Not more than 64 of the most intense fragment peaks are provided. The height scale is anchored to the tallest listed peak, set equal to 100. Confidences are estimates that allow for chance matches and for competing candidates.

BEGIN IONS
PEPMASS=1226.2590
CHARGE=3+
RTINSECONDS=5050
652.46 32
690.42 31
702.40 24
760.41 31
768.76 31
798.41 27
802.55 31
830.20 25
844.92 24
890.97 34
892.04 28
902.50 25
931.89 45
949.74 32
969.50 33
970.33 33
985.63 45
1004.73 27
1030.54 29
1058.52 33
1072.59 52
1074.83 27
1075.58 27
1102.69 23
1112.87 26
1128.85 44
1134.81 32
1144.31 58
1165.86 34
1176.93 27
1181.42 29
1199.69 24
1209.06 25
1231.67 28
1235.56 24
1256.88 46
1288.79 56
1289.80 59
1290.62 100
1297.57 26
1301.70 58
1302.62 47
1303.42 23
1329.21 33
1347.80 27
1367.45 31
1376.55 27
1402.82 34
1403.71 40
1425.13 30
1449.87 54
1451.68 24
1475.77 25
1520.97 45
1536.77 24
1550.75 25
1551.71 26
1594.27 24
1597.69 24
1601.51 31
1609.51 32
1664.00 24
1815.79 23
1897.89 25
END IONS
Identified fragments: y9 at 985.63; y10 at 1072.59; y12 at 1290.62; y13 at 1347.80; y15 at 1475.77; y17++ at 802.55; b16++ at 844.92
Ranked matches:
  DDFFPQADMIAGHSVGEIAAGAGAGAFSPEAAMVLVR as its M+1 isotope - low, 55%
Observed mass: 3675.755 Da (M+1 peak)

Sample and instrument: organism=Cutibacterium granulosum DSM 20700. Protease for the digest: trypsin. Acquisition details: instrument Orbitrap Fusion Lumos, fragmentation CID. Expect fragment mass errors of up to 0.5 m/z.